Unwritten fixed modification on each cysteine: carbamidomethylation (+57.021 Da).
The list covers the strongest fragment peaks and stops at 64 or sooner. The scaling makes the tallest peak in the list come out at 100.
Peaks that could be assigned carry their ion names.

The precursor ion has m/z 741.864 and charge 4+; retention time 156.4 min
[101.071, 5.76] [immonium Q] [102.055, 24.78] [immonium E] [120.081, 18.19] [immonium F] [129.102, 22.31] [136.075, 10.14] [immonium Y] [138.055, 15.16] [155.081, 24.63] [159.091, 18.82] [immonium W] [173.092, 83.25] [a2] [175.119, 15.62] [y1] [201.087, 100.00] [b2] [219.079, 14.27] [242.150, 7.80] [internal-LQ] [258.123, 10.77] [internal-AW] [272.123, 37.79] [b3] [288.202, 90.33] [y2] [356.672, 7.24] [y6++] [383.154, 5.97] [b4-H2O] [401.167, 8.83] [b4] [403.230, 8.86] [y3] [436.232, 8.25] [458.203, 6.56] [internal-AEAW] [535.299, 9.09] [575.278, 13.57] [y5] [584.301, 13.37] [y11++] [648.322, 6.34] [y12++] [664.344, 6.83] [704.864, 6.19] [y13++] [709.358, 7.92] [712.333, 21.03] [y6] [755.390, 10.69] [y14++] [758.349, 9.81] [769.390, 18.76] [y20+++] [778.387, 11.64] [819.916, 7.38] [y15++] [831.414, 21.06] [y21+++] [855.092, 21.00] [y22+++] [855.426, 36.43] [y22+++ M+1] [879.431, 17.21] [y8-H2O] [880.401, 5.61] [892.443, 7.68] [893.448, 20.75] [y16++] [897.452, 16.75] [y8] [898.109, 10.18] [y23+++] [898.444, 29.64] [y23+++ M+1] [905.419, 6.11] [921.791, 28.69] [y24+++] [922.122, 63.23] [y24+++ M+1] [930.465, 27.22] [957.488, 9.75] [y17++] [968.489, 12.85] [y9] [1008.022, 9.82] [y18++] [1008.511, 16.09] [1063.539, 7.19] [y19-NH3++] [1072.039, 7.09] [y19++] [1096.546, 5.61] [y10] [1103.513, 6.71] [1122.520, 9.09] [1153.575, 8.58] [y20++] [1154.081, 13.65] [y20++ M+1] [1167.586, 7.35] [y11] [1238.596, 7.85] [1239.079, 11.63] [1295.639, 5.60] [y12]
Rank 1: AEAEAWYQTKFETLQAQAGKHGDDLR picked at isotope +1
How sure: fairly high
Modifications: none | Formula: C130H195N37O43 | Explained intensity: 80%

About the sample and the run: In terms of species, the sample is from Homo sapiens. Sample conditions: material: cell line; strain: OVCA433. Enzyme used for proteolysis: trypsin. MS/MS fragmentation: HCD.